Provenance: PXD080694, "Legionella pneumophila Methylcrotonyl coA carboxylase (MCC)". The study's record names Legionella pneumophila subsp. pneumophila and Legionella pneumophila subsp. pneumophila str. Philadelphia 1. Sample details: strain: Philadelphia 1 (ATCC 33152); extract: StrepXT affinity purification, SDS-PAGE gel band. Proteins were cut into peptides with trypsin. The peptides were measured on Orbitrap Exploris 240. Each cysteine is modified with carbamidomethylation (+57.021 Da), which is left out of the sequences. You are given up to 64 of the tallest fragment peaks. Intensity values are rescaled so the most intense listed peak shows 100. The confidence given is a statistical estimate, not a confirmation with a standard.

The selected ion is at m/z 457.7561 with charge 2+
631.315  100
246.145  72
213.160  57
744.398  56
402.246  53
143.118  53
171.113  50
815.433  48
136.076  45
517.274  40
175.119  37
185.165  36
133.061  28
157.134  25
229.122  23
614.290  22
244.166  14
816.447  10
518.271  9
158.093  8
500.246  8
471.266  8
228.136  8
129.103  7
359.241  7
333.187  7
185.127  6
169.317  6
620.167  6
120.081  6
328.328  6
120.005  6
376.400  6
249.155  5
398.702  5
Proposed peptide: VAIS[+27.9949]NLNR
Confidence: fairly high, 85%
Also possible: other - very low, 15%
Modified residues: formylation on S4
Intensity explained: 52%
Protein's organism: Legionella pneumophila
Precursor neutral mass: 913.498 Da
Order taken from the database: S4-N5, L6-N7
What each peak is: 143.12 = a2; 157.13 = internal-AI-CO; 158.09 = y1-NH3; 171.11 = b2; 175.12 = y1; 185.13 = internal-AI; 402.25 = y3; 614.29 = y5-NH3; 631.32 = y5; 744.40 = y6; 815.43 = y7